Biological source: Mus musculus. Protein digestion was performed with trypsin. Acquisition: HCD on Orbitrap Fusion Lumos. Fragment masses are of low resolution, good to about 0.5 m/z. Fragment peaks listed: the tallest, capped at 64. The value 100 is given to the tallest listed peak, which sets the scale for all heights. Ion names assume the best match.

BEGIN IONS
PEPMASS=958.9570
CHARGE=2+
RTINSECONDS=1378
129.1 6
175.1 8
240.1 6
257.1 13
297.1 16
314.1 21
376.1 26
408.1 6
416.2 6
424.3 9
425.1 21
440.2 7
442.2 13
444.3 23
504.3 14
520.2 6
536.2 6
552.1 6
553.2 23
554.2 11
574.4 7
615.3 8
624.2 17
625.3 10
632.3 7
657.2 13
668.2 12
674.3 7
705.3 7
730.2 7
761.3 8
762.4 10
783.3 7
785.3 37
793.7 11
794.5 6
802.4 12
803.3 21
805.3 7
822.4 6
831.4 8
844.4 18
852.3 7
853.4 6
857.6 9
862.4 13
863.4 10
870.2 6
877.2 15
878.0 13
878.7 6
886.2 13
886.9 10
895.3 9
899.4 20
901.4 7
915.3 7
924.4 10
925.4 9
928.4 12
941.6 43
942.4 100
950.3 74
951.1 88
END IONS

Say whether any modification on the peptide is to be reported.
Nope.

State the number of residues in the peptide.
Its length is 19 residues.

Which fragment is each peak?
m/z 376.1: y4
m/z 504.3: y5 +K
m/z 632.3: y6 +Q
m/z 761.3: y7 +E
m/z 862.4: y8 +T
m/z 674.3: y14²⁺
m/z 802.4: y16²⁺ +QQ
m/z 314.1: b3 +QGQ
m/z 442.2: b4 +Q
m/z 129.1: y1-H2O
m/z 615.3: y6-NH3
m/z 844.4: y8-H2O
m/z 297.1: b3-NH3
m/z 425.1: b4-NH3
m/z 552.1: b5-H2O
m/z 553.2: b5-NH3
m/z 624.2: b6-NH3
m/z 852.3: b9-H2O
m/z 899.4: a10
m/z 950.3: precursor-H2O²⁺
m/z 554.2: b5-NH3 iso1

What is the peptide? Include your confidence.
1. QGQQQAGGDGKTEQKGGDK	99%

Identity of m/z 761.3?
At m/z 761.3 the ion is y7, which denotes the last 7 residues (EQKGGDK), charge 1+.